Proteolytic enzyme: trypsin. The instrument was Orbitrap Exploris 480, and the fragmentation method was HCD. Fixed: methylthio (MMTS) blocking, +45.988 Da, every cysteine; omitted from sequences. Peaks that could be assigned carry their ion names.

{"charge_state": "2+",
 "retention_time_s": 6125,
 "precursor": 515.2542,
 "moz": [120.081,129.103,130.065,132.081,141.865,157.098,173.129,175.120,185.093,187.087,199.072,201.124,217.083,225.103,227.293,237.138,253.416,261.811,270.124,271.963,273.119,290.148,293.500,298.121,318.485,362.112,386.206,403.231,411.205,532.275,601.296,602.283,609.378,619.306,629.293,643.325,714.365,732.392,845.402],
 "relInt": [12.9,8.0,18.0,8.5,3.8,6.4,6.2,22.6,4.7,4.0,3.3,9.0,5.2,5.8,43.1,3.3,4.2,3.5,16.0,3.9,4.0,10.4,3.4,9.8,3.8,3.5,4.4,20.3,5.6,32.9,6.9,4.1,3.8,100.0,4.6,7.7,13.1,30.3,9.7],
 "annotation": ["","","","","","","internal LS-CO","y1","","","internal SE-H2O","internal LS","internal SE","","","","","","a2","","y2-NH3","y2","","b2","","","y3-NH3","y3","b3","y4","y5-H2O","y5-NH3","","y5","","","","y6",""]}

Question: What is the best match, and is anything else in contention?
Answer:
- [Gln->pyro-Glu]-QWLSEIDR (0.99)

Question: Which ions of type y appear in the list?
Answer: y1, y2, y3, y4, y5 and y6.

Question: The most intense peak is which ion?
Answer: The ion observed at m/z 619.306 is y5. It represents the last 5 residues (SEIDR), charge 1+.

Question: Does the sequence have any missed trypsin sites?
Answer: Zero.